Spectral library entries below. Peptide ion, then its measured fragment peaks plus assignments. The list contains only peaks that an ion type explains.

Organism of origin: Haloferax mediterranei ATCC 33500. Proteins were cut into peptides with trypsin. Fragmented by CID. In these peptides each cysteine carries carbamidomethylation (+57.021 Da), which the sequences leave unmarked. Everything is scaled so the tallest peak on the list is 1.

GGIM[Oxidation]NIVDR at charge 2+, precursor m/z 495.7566
86.095[1.000] "L/I immonium"
175.119[0.381] "y1"
228.133[0.254] "b3"
290.144[0.381] "y2"
311.173[0.080] "b4-CH4SO"
375.172[0.260] "b4"
389.215[0.646] "y3"
429.733[0.057] "y7-H2O²⁺"
487.235[0.066] "parent-NH3²⁺"
585.270[0.110] "b6-NH3"
602.285[0.115] "b6"
616.344[0.181] "y5"
763.384[0.640] "y6"
Match probability: 90%

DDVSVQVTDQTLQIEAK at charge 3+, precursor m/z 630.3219
72.079[1.000] "V immonium"
74.060[0.372] "y1²⁺"
86.096[0.560] "L/I immonium"
101.070[0.332] "Q immonium"
102.054[0.144] "E immonium"
130.084[0.141] "y1-NH3"
201.086[0.256] "int. EA"
218.150[0.212] "y2"
228.136[0.135] "int. VQ"
231.062[0.378] "b2"
315.168[0.228] "int. SVQ"
329.185[0.146] "y3-H2O"
330.130[0.400] "b3"
399.148[0.445] "b4-H2O"
414.238[0.180] "int. VSVQ"
417.161[0.215] "b4"
460.279[0.160] "y4"
498.214[0.168] "b5-H2O"
565.299[0.154] "y10-NH3²⁺"
588.342[0.275] "y5"
626.287[0.143] "b6-H2O"
678.368[0.180] "y12-H2O²⁺"
678.855[0.113] "y12-NH3²⁺"
687.372[0.112] "y12²⁺"
701.410[0.270] "y6"
743.368[0.227] "b7"
771.410[0.138] "y14-H2O²⁺"
821.453[0.146] "y15-NH3²⁺"
1128.579[0.129] "y10-H2O"
1146.602[0.118] "y10"
Match probability: 99%